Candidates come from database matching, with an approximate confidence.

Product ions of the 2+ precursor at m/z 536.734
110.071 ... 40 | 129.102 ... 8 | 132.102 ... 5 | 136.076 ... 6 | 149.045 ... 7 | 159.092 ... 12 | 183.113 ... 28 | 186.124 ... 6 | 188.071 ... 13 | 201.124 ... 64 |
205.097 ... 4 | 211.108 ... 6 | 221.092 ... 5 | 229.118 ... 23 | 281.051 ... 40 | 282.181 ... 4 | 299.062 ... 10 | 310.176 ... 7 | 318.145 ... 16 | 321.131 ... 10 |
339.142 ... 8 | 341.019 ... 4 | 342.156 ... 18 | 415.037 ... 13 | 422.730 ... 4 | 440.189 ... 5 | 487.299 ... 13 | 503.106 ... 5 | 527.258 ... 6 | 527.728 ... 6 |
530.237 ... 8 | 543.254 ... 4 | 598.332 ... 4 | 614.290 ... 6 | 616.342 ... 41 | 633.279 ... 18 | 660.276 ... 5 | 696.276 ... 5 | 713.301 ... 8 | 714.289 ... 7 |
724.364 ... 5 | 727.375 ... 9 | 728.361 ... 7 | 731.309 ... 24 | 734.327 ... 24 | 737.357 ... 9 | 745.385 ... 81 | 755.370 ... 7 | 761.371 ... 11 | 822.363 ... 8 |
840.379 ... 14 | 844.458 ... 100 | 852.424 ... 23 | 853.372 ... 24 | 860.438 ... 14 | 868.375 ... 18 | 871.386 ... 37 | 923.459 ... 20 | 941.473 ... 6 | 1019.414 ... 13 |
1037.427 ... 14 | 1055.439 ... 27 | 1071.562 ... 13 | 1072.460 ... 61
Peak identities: 205.097 (y1) | 342.156 (y2) | 633.279 (y5) | 734.327 (y6) | 871.386 (y7) | 339.142 (b3) | 440.189 (b4) | 660.276 (b6) | 731.309 (b7) | 868.375 (b8) | 853.372 (y7-H2O) | 321.131 (b3-H2O) | 713.301 (b7-H2O) | 714.289 (b7-NH3) | 840.379 (a8) | 527.728 (parent-H2O++) | 1072.460 (parent) | 110.071 (Imm-H) | 136.076 (Imm-Y) | 159.092 (Imm-W)
Likeliest peptide: SNHTGYAHW (99%)
Elemental formula: C48H61N15O14
Theoretical neutral mass: 1071.4522 Da
Matched intensity: 33%
Backbone bonds with an ion: 6 of 8
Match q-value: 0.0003
Order taken from the database: S1-N2, G5-Y6
Another precursor seems to contribute: EVVEERQAI/2 at m/z 536.79, with 132.102 (y1) | 229.118 (b2) | 487.299 (y4) | 616.342 (y5) | 745.385 (y6) | 844.458 (y7) | 941.473 (b8)

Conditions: Material from Homo sapiens was analysed. A protease was not used on the sample before the peptides were measured. MS/MS acquired on Orbitrap Ascend.